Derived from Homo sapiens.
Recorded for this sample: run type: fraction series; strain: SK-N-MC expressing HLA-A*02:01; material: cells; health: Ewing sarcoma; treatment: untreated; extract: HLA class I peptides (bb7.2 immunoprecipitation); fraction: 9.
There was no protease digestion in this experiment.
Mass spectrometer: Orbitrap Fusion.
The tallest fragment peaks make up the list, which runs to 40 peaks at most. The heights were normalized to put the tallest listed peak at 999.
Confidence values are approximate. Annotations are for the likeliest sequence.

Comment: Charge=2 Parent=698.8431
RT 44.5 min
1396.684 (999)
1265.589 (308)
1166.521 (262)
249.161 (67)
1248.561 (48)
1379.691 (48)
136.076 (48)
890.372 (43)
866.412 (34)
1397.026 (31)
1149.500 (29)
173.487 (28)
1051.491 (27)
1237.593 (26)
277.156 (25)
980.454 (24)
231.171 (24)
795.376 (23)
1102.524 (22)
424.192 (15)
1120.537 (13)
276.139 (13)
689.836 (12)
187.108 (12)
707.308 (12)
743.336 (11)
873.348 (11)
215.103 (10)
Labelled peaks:
* 231.171 = y2 +VL
* 1120.537 = y10
* 277.156 = b2 +YI
* 424.192 = b3 +M(+15.99)
* 795.376 = b6 +KNE
* 866.412 = b7 +A
* 980.454 = b8 +N
* 1051.491 = b9 +A
* 1166.521 = b10 +D
* 1265.589 = b11 +V
* 1102.524 = y10-H2O
* 1149.500 = b10-NH3
* 1248.561 = b11-NH3
* 249.161 = a2
* 1237.593 = a11
* 689.836 = precursor-H2O++
* 1396.684 = precursor
* 187.108 = internal-DV-CO
* 215.103 = internal-DV
* 276.139 = internal-M(+15.99)K
* 136.076 = Imm-Y
Peptide call: YIM(+15.99)KNEANADVL
P(correct): 0.99
Calculated monoisotopic mass: 1395.6704 Da
Precursor error: +0.9 ppm
Intensity explained: 92%
Backbone bonds with an ion: 8 of 11
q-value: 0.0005
Species: Homo sapiens
Observed mass: 1395.672 Da
Order taken from the database: Y1-I2, K4-E6